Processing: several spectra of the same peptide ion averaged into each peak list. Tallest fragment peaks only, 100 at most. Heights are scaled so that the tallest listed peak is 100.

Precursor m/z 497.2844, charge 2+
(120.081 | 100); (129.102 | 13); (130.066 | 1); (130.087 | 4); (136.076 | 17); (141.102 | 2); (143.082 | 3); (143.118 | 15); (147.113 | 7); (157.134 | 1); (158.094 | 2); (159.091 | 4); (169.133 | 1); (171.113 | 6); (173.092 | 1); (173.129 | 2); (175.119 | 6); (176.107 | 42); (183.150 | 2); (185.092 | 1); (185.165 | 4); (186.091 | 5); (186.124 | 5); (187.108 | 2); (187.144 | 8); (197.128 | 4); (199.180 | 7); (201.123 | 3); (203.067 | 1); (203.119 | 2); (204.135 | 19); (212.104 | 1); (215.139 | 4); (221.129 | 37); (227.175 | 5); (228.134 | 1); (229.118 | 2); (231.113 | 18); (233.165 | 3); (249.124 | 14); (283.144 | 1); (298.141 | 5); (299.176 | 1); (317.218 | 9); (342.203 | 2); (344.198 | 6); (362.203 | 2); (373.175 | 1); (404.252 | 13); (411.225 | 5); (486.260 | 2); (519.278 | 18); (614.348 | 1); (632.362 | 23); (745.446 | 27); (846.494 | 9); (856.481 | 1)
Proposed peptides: {"FTLLDSLGK": 0.99}
Modified residues: none | Bond coverage: 8 of 8 | Protein: Ribosomal RNA small subunit methyltransferase G (rsmG, P0A6U5) | Location: 92-100 | Taxon: Escherichia coli | Order not fixed by the main ion series: none
Peak labels:
imm. F: 120.081
y1-H2O: 129.102
y1-NH3: 130.087
int. LG-CO: 143.118
y1: 147.113
int. LG: 171.113
int. SL-CO: 173.129
y2-H2O: 186.124
y2-NH3: 187.108
int. TL-CO: 187.144
int. TL-H2O: 197.128
int. LL-CO: 199.180
int. SL: 201.123
int. DS: 203.067
y2: 204.135
int. TL: 215.139
a2: 221.129
int. LL: 227.175
int. LD: 229.118
b2-H2O: 231.113
b2: 249.124
y3: 317.218
int. LLD: 342.203
b3-H2O: 344.198
int. DSLG: 373.175
y4: 404.252
y5: 519.278
y6-H2O: 614.348
y6: 632.362
y7: 745.446
y8: 846.494

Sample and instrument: The biological source of the sample is Escherichia coli. Note that fragmentation was by HCD.